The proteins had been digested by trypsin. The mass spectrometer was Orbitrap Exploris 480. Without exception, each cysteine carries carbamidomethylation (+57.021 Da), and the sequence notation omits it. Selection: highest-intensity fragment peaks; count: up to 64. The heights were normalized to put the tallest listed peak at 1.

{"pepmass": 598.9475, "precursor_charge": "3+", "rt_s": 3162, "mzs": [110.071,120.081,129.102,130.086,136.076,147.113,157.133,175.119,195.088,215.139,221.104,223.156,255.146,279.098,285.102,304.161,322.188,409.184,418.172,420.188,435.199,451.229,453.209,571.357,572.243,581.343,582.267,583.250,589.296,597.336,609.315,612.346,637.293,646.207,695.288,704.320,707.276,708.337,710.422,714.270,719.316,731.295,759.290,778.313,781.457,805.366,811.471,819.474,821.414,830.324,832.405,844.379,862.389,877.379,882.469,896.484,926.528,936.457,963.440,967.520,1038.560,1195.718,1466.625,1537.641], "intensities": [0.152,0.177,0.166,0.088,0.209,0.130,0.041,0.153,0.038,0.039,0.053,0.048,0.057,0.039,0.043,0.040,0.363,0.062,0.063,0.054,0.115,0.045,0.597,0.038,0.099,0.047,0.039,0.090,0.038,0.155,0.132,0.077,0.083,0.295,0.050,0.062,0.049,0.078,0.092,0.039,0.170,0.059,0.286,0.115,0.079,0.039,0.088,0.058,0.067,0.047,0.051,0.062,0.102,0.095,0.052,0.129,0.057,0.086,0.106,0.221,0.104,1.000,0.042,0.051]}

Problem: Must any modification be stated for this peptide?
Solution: Modifications to report: none.

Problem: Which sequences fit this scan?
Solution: GHDVYFLTGTDENAQK - 0.99

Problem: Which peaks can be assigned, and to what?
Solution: imm. H (110.071), imm. F (120.081), y1-H2O (129.102), y1-NH3 (130.086), imm. Y (136.076), y1 (147.113), b2 (195.088), b4 (409.184), b5 (572.243), y5 (589.296), y6 (704.320), b6 (719.316), y7 (805.366), b7 (832.405), y8-H2O (844.379), y8 (862.389), y9 (963.440)

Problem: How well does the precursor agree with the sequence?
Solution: The calculated m/z is 598.9480, so the error is -0.8 ppm.

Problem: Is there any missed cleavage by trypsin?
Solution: The peptide contains none.